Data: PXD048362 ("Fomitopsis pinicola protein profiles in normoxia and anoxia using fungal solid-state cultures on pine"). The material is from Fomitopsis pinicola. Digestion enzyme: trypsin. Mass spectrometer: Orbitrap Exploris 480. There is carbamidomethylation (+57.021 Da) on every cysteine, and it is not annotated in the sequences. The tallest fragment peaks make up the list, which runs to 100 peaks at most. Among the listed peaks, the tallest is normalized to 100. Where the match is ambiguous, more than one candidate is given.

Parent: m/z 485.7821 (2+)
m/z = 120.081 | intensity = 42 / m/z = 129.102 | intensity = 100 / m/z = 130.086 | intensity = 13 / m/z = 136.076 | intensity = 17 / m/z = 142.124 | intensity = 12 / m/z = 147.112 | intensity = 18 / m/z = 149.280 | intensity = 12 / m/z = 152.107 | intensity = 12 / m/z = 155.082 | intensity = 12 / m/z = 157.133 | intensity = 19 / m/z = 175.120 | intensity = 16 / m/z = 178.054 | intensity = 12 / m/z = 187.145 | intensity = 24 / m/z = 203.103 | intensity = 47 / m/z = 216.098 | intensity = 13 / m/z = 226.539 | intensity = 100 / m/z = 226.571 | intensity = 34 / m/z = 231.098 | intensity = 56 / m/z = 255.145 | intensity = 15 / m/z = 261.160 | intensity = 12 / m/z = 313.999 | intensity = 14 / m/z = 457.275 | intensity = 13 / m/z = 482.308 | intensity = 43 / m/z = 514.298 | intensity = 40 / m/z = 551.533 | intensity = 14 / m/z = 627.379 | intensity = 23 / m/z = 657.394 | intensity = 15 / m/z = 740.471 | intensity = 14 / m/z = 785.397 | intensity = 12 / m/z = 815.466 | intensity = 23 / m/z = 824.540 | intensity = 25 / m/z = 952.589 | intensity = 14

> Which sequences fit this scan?
* TELIGPVGGK (confidence 0.99)

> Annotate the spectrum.
147.11	y1
261.16	y3
514.30	y6
627.38	y7
740.47	y8
231.10	b2
457.28	b4
129.10	y1-H2O
130.09	y1-NH3
203.10	a2

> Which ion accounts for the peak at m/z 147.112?
Assignment for m/z 147.112: y1, i.e. the last residue (K), charge 1+.

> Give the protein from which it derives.
argininosuccinate lyase (DAEQUDRAFT_728249, A0A165PGU7, Daedalea quercina), residues 99 to 108 (not unique: other genes encoding it, 1).